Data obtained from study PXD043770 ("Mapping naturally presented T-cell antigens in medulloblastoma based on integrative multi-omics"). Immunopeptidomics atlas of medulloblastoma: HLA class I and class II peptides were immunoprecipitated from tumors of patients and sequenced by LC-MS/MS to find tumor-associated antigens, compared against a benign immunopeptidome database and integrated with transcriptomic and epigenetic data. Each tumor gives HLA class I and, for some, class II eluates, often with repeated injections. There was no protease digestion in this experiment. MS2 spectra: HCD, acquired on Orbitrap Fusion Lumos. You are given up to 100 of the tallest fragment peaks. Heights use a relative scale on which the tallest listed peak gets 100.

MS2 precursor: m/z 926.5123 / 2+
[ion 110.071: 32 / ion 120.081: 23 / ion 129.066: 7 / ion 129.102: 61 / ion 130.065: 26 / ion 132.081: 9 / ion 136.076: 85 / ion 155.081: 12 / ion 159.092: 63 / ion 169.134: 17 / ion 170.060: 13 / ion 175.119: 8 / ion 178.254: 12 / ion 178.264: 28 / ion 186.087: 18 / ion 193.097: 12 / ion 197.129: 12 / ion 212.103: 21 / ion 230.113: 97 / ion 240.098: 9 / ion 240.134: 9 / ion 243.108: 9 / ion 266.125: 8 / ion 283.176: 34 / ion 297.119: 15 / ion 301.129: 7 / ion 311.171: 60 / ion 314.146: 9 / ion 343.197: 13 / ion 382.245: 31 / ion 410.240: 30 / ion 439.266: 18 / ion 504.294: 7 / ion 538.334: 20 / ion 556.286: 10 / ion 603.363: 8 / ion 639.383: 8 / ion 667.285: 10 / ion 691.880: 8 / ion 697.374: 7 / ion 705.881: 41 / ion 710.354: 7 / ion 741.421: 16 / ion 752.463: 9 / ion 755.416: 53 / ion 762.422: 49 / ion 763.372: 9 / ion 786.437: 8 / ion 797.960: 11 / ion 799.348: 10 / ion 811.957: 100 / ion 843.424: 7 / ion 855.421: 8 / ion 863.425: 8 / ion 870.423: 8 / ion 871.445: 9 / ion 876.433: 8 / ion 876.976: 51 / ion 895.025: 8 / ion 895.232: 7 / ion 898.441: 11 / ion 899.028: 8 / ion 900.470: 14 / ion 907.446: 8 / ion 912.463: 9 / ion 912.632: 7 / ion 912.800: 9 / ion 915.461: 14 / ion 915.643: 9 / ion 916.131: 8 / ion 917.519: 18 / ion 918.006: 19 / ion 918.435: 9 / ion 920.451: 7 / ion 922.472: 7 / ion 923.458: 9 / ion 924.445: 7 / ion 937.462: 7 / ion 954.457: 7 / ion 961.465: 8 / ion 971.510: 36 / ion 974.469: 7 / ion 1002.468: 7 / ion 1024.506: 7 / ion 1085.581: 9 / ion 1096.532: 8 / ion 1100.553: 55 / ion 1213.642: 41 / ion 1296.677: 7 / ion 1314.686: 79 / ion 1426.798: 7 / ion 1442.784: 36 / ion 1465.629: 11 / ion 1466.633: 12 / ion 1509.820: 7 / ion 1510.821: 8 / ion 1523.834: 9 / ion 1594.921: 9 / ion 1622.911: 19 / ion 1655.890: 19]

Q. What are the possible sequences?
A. VPGGVKTIEANGRMVIPGG (secure, 99%)

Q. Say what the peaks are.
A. 230.11: y3, 343.20: y4, 786.44: y8, 900.47: y9, 971.51: y10, 1100.55: y11, 1213.64: y12, 1314.69: y13, 1442.78: y14, 1655.89: y17, 876.98: y18 2+, 197.13: b2, 311.17: b4, 410.24: b5, 538.33: b6, 639.38: b7, 752.46: b8, 705.88: b14 2+, 1509.82: b15, 755.42: b15 2+, 1622.91: b16, 811.96: b16 2+, 212.10: y3-H2O, 1296.68: y13-H2O, 1523.83: y15-H2O, 762.42: y15-H2O 2+, 697.37: b14-NH3 2+, 169.13: a2, 283.18: a4, 382.25: a5, 1594.92: a16, 155.08: internal-PG, 186.09: internal-AN, 243.11: internal-ANG, 439.27: internal-PGGVK, 1510.82: b15 M+1

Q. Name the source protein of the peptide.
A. Dihydropyrimidinase-related protein 1 (CRMP1, Q14194), residues 51 to 69.

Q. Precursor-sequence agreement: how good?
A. That is an error of +3.5 ppm, since the calculated m/z is 926.5091.